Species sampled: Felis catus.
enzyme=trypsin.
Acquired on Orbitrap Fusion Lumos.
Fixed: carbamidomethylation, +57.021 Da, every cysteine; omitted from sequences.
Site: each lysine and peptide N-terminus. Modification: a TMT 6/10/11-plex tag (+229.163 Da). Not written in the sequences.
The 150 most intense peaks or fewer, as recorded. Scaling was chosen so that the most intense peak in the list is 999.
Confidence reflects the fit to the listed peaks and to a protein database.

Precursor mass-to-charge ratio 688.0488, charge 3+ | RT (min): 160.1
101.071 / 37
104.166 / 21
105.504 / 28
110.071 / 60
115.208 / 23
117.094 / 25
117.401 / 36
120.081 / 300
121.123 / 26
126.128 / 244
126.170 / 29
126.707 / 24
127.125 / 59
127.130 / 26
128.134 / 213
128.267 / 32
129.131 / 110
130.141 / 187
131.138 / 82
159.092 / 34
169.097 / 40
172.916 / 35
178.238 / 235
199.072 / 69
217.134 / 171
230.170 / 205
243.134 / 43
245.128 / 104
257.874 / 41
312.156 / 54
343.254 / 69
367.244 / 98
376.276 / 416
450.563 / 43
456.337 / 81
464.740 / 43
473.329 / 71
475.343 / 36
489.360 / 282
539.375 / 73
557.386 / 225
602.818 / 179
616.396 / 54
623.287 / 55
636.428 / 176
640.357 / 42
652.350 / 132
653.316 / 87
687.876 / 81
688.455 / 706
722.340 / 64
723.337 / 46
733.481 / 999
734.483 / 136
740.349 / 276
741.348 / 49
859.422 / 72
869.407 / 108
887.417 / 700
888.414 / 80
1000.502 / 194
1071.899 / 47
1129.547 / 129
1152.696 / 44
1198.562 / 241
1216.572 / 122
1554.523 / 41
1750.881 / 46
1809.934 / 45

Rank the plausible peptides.
* MYESFIESLPFLK, confident, 99%

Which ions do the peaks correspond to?
imm. F at 120.081, tag reporter at 126.128, tag reporter at 127.125, tag reporter at 127.130, tag reporter at 128.134, tag reporter at 129.131, tag reporter at 130.141, tag reporter at 131.138, internal PF-CO at 217.134, cleaved tag at 230.170, internal IE at 243.134, internal PF at 245.128, y4^2+ at 367.244, y1 at 376.276, y2 at 489.360, y3 at 636.428, b3 at 653.316, b4-H2O at 722.340, b4-H2O 13C at 723.337, y4 at 733.481, y4 13C at 734.483, b4 at 740.349, b4 13C at 741.348, a5 at 859.422, b5-H2O at 869.407, b5 at 887.417, b5 13C at 888.414, b6 at 1000.502, b7 at 1129.547, b8-H2O at 1198.562, b8 at 1216.572

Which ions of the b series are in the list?
b3, b4, b5, b6, b7 and b8.